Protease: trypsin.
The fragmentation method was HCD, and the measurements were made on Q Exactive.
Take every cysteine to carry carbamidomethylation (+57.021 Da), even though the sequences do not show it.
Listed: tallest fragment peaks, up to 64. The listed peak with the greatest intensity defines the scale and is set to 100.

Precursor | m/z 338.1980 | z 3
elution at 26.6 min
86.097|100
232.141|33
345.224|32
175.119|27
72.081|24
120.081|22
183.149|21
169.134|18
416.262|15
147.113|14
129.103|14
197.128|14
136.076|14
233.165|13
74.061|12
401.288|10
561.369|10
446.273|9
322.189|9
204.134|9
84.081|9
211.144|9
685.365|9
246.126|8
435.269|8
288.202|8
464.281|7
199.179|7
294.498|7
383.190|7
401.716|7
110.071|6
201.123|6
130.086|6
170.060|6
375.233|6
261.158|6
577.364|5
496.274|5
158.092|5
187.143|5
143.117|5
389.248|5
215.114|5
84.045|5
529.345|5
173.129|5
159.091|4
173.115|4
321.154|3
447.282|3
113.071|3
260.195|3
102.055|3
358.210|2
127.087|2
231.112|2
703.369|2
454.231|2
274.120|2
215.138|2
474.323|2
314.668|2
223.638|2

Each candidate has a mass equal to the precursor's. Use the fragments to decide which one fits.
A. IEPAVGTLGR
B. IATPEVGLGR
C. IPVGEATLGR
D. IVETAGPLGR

IPVGEATLGR, listed as C.

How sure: very strong
Fragment annotation: imm V = 72.081 | imm T = 74.061 | imm E-H2O = 84.045 | imm L/I = 86.097 | imm E = 102.055 | y(1)-NH3 = 158.092 | internal-PV-CO = 169.134 | y(3)++ = 173.115 | y(1) = 175.119 | a(2) = 183.149 | internal-TL-CO = 187.143 | internal-PV = 197.128 | b(2) = 211.144 | y(2)-NH3 = 215.114 | internal-TL = 215.138 | y(4)++ = 223.638 | y(2) = 232.141 | y(3) = 345.224 | internal-PVGE = 383.190 | y(4) = 446.273 | internal-PVGEA = 454.231 | b(5) = 496.274 | y(7)-H2O = 685.365 | y(7) = 703.369